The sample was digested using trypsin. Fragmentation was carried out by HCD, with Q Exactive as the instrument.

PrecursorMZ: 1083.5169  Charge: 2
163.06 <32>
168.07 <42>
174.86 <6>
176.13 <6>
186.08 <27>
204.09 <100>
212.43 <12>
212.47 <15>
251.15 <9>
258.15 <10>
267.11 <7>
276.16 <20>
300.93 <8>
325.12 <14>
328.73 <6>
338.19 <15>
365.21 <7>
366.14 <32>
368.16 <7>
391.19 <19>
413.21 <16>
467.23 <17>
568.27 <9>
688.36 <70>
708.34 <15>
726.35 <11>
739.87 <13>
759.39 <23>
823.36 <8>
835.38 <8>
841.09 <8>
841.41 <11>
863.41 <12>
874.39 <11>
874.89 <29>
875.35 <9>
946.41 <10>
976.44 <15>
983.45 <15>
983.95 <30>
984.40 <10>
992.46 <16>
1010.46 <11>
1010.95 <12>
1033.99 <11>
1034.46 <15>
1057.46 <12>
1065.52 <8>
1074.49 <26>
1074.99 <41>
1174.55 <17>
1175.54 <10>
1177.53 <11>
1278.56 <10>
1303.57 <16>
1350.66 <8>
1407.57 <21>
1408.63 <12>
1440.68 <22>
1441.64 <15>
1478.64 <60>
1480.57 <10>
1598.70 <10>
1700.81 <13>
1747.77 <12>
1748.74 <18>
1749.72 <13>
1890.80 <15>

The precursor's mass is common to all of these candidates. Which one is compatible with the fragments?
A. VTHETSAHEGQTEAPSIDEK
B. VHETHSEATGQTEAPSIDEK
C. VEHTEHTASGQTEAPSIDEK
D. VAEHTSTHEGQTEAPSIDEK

A, that is, VTHETSAHEGQTEAPSIDEK. Match counts for b and y ions: 17 for A, 10 for B, 10 for C and 12 for D.

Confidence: confident, 99%
Peak identities:
  688.36 y6
  1478.64 b14
  1074.99 precursor-NH3++
  983.95 y18++ iso1
  1074.49 precursor-H2O++
  759.39 y7
  1440.68 y13
  276.16 y2
  391.19 y3
  1174.55 y11
  467.23 b4
  992.46 b9
  413.21 int. PSID
  708.34 b7-H2O
  338.19 b3
  983.45 y18++
  863.41 b8
  726.35 b7
  1033.99 y19++
  1010.46 b19++
  1177.53 b11
  258.15 y2-H2O
  1278.56 b12
  1598.70 y15
  568.27 b5
  823.36 b16-NH3++